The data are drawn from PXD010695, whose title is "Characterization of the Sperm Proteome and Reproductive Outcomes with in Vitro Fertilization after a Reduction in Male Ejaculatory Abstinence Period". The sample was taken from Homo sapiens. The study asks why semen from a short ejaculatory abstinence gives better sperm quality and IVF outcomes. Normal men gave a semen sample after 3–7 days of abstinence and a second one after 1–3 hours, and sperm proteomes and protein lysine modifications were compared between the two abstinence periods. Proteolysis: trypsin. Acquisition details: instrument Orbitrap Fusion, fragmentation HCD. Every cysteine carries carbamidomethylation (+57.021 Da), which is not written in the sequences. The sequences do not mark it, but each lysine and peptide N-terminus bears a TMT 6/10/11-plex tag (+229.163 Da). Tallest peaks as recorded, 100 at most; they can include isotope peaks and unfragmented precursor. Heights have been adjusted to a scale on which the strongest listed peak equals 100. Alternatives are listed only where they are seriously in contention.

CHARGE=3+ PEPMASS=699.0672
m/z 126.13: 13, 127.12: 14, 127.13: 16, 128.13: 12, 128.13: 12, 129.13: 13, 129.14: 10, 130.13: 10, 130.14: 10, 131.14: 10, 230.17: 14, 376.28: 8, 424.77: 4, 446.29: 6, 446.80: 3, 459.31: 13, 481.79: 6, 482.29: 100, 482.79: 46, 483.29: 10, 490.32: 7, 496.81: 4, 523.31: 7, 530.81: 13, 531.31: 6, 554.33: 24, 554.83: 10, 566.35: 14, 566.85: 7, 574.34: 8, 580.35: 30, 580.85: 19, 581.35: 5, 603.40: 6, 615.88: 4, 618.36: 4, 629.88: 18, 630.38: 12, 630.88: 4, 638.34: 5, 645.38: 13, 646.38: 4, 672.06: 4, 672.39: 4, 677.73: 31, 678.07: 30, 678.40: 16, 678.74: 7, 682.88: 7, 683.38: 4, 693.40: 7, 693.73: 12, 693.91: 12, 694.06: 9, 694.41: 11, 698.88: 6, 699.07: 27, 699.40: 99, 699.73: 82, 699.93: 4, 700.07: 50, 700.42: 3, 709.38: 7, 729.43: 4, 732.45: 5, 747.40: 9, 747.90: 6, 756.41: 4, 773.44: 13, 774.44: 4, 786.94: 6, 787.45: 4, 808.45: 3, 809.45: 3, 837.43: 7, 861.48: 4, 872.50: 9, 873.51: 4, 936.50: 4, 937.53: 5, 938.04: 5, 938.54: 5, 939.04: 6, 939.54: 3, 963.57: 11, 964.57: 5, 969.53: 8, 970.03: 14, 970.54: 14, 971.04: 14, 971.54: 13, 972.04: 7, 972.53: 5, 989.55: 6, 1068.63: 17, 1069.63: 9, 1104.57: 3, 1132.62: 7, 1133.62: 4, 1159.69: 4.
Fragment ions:
126.13: tag reporter
127.12: tag reporter
127.13: tag reporter
128.13: tag reporter
128.13: tag reporter
129.13: tag reporter
129.14: tag reporter
130.13: tag reporter
130.14: tag reporter
131.14: tag reporter
230.17: cleaved tag
376.28: y1
424.77: b3²⁺
459.31: y2-CH4SO
482.29: b4²⁺
482.79: b4²⁺+i
483.29: b4²⁺+2i
523.31: y2
530.81: b5²⁺
531.31: b5²⁺+i
574.34: y3-CH4SO
580.35: b6²⁺
580.85: b6²⁺+i
581.35: b6²⁺+2i
629.88: b7²⁺
630.38: b7²⁺+i
630.88: b7²⁺+2i
638.34: y3
645.38: y4-CH4SO
646.38: y4-CH4SO+i
677.73: p-CH4SO³⁺
678.07: p-CH4SO³⁺+i
678.40: p-CH4SO³⁺+2i
678.74: p-CH4SO³⁺+3i
693.40: p-NH3³⁺
693.73: p-NH3³⁺+i
693.91: b8²⁺
694.06: p-NH3³⁺+2i
694.41: b8²⁺+i
699.07: p³⁺
709.38: y4
729.43: b9²⁺
773.44: y5-CH4SO
774.44: y5-CH4SO+i
786.94: b10²⁺
787.45: b10²⁺+i
837.43: y5
872.50: y6-CH4SO
873.51: y6-CH4SO+i
936.50: y6
963.57: b4
964.57: b4+i
1068.63: y8-CH4SO
1069.63: y8-CH4SO+i
1132.62: y8
1133.62: y8+i
1159.69: b6
Best hit: KFNDPVVQADM(ox)K (0.99)
Cleavages seen: 9 of 11
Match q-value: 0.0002
Organism: Homo sapiens
Neutral mass: 2094.180 Da
Order not shown by the fragments: K1-N3